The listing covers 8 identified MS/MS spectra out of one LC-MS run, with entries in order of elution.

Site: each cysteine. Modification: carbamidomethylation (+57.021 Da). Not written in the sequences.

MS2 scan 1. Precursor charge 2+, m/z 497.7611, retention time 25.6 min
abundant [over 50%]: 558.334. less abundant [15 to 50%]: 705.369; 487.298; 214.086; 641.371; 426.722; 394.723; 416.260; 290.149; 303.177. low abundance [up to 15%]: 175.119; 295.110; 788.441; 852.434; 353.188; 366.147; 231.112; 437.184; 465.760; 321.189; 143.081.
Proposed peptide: AAFM[+15.9949]AAIQR
Reliability: 99%
Theoretical neutral mass: 993.5066 Da
Peak annotations: 143.08: b2, 175.12: y1, 290.15: b3, 295.11: int(FM[+15.9949]), 303.18: y2, 321.19: y6-CH4SO++, 353.19: y6++, 366.15: int(AFM[+15.9949]), 394.72: y7-CH4SO++, 416.26: y3, 426.72: y7++, 437.18: b4, 465.76: parent-CH4SO++, 487.30: y4, 558.33: y5, 641.37: y6-CH4SO, 705.37: y6, 788.44: y7-CH4SO, 852.43: y7

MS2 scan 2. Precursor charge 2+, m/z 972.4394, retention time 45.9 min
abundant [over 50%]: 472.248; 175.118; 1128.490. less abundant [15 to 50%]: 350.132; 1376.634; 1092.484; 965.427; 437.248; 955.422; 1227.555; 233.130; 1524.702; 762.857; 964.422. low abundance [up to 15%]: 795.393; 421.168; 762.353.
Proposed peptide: DAYAFGGGLHCATADVYR
Reliability: 90%
Theoretical neutral mass: 1942.8632 Da
Peak annotations: 175.12: y1, 350.13: b3, 421.17: b4, 437.25: y3, 762.35: y14++, 795.39: y7, 955.42: y8, 1092.48: y9, 1376.63: y13

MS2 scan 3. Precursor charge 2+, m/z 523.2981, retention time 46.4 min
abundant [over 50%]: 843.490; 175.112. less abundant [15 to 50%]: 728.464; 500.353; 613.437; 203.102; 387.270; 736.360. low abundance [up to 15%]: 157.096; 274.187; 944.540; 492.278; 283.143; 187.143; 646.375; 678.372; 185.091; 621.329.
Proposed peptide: TTDDLLLVR
Reliability: 99%
Theoretical neutral mass: 1044.5815 Da
Peak annotations: 185.09: b2-H2O, 203.10: b2, 274.19: y2, 387.27: y3, 500.35: y4, 613.44: y5, 728.46: y6, 843.49: y7, 944.54: y8

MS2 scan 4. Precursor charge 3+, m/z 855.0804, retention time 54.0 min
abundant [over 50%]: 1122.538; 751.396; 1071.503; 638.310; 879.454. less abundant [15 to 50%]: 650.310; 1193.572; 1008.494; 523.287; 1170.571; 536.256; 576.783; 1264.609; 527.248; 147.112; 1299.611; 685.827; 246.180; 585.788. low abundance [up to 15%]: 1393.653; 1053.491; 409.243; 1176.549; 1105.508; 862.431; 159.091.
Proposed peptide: GM[+15.9949]WGPRPTATVEAANEQLDNYVK
Reliability: 95%
Theoretical neutral mass: 2562.2173 Da
Peak annotations: 147.11: y1, 159.09: imm(W), 246.18: y2, 409.24: y3, 523.29: y4, 527.25: b10-H2O++, 536.26: b10++, 576.78: b11-H2O++, 585.79: b11++, 638.31: y5, 650.31: b12++, 685.83: b13++, 751.40: y6, 862.43: y7-NH3, 879.45: y7, 1008.49: y8, 1053.49: b10-H2O, 1071.50: b10, 1105.51: y9-NH3, 1122.54: y9, 1170.57: b11, 1176.55: y10-NH3, 1193.57: y10, 1264.61: y11, 1299.61: b12, 1393.65: y12

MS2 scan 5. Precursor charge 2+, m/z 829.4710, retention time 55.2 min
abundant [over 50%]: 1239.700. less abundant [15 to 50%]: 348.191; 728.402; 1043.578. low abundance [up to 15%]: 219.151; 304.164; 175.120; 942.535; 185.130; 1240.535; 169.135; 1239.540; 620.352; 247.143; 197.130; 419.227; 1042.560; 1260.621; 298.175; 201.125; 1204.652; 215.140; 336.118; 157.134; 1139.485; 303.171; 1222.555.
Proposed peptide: ALYAPVTLTPSAQGIR
Reliability: 90%
Theoretical neutral mass: 1656.9199 Da
Peak annotations: 157.13: a2, 169.14: int(PV-CO), 175.12: y1, 185.13: b2, 197.13: int(PV), 201.13: int(VT), 215.14: int(TL), 298.18: int(PVT), 348.19: b3, 419.23: b4, 620.35: y12++, 728.40: y7, 942.54: y9, 1043.58: y10, 1239.70: y12

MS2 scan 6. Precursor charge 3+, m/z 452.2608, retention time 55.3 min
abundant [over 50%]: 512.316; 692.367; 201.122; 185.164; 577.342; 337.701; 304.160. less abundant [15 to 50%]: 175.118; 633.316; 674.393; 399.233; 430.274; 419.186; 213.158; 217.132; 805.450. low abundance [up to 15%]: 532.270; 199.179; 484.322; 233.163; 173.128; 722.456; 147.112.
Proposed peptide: RLELPLTLDER
Reliability: 99%
Theoretical neutral mass: 1353.7616 Da
Peak annotations: 175.12: y1, 304.16: y2, 399.23: b3, 419.19: y3, 484.32: a4, 512.32: b4, 532.27: y4, 633.32: y5, 722.46: b6

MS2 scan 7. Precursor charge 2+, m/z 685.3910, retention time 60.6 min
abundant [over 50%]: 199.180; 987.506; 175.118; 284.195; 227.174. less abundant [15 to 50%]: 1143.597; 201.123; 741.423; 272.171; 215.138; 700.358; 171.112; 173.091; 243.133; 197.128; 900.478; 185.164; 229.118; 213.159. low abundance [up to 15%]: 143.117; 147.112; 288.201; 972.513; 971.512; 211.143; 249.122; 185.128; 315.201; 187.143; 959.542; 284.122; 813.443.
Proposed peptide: LLGVSSLGELEPR
Reliability: 99%
Theoretical neutral mass: 1368.7613 Da
Peak annotations: 143.12: int(LG-CO), 171.11: int(LG), 175.12: y1, 199.18: a2, 201.12: int(SL), 215.14: int(EL-CO), 227.17: b2, 243.13: int(EL), 272.17: y2, 284.20: b3, 700.36: y6, 813.44: y7, 900.48: y8, 987.51: y9, 1143.60: y11

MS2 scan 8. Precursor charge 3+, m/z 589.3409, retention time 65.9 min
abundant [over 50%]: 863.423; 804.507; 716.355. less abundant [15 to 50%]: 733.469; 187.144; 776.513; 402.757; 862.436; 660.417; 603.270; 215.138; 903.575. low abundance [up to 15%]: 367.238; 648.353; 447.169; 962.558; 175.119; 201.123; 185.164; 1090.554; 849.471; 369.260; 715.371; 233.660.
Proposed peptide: VARHRLAVLEWPYR
Reliability: 90%
Theoretical neutral mass: 1764.9900 Da
Peak annotations: 175.12: y1, 367.24: b6++, 402.76: b7++, 733.47: b6, 776.51: a7, 804.51: b7, 903.58: b8

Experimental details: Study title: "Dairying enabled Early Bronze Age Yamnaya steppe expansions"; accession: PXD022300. Sample details: organism: Homo sapiens; material: dental calculus (ancient). Protease: trypsin. Measurements were performed with Q Exactive HF as the instrument.